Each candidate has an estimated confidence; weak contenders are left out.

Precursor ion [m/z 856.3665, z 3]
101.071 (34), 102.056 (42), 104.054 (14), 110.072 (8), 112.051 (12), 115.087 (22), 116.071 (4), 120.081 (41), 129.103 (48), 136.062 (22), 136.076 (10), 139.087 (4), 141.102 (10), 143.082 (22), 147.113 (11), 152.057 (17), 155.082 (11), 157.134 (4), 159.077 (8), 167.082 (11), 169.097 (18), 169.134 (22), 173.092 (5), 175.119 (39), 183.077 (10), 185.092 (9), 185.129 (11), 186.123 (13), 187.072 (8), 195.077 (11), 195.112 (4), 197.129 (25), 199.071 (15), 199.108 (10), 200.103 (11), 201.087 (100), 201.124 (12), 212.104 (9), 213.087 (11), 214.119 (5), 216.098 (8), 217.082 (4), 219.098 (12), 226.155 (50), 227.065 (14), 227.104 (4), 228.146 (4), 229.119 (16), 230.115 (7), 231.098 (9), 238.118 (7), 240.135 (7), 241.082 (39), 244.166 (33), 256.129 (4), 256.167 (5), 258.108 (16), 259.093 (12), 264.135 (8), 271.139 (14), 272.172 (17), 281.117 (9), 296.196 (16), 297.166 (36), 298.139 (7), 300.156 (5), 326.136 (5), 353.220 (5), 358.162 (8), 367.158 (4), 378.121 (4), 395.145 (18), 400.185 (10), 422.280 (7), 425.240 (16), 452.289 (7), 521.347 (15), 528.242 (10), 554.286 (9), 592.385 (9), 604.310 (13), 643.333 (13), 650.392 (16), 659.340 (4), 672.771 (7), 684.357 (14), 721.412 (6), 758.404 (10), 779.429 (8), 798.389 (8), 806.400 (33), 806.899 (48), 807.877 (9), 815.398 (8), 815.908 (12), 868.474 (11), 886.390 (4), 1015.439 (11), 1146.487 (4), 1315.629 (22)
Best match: AAQEGAKDDEMT(+79.97)DADAPKPVVEEA
Match probability: 90%
Cleavages seen: 10 of 23; Protein: Heat shock protein hsp88 (hsp88, O74225); Residues: 684-707; Species: Neurospora crassa; Order not shown by the fragments: G5-A6, K7-D9, T12-A16, P17-K18, P19-E22, E23-A24
Peak annotations: [(219.098, "y2 +EA"), (643.333, "y6"), (868.474, "y8 +PK"), (143.082, "b2 +AA"), (271.139, "b3 +Q"), (400.185, "b4 +E"), (528.242, "b6 +GA"), (886.390, "b9 +KDD"), (1015.439, "b10 +E"), (1146.487, "b11 +M"), (201.087, "y2-H2O"), (554.286, "y11-H2O(2+)"), (672.771, "b13-H3PO4(2+)"), (115.087, "a2"), (101.071, "immonium Q"), (102.056, "immonium E"), (104.054, "immonium M")]

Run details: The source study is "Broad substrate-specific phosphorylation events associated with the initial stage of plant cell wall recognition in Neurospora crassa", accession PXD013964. Derived from Neurospora crassa. The sample: strain: FGSC 2489; genotype: wild type; medium: Vogel's salts, pre-grown on 2% sucrose; treatment: D-galacturonic acid + L-rhamnose; dose: 1 mM each; time: 2 minute; extract: IMAC phosphopeptide enrichment. Proteolytic enzyme: trypsin. Note that the instrument was Q Exactive.